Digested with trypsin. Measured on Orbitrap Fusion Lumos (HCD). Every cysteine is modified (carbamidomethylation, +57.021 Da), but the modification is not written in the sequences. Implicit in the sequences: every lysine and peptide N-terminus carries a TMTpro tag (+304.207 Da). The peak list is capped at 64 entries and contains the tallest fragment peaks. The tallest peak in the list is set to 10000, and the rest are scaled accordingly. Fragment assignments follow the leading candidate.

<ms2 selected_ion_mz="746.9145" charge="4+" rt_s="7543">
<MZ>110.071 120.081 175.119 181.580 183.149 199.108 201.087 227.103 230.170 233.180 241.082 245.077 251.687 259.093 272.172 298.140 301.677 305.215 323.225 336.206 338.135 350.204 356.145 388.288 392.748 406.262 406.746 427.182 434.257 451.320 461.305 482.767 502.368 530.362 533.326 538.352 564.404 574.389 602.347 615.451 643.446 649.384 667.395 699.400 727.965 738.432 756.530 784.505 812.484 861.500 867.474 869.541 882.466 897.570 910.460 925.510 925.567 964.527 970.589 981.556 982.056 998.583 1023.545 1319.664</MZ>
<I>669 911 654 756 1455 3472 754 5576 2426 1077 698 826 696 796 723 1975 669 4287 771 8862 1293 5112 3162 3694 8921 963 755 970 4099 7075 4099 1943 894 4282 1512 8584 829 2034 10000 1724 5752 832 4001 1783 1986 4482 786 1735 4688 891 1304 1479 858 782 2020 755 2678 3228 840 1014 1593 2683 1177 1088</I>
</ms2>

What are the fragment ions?
int(PE-CO) = 199.108 | int(EA) = 201.087 | int(PE) = 227.103 | int(EE-H2O) = 241.082 | int(EE) = 259.093 | int(PEA) = 298.140 | cleaved tag = 305.215 | int(PEE-H2O) = 338.135 | int(PEE) = 356.145 | a1 = 406.262 | int(EPEA) = 427.182 | b1 = 434.257 | y1 = 451.320 | y6++ = 482.767 | int(PK-CO) = 502.368 | int(PK) = 530.362 | b2 = 533.326 | y2 = 538.352 | b3-H3PO4 = 602.347 | int(LPK) = 643.446 | y3-H2O = 649.384 | y3 = 667.395 | b4-H3PO4 = 699.400 | b8-H3PO4++ = 727.965 | y4 = 738.432 | int(LLPK) = 756.530 | b9-H3PO4++ = 784.505 | b5-H3PO4 = 812.484 | y5 = 867.474 | int(PKLPE) = 869.541 | a5 = 882.466 | b5 = 910.460 | b6-H3PO4 = 925.567 | y6 = 964.527 | y12++ = 981.556 | y12++ 13C = 982.056 | int(PKLPEE) = 998.583 | b6 = 1023.545 | y9 = 1319.664

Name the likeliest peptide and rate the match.
#1 EVS[+79.9663]PLLPKLPEEPEAESK 99%

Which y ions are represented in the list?
y1, y2, y3, y4, y5, y6, y9 and y12.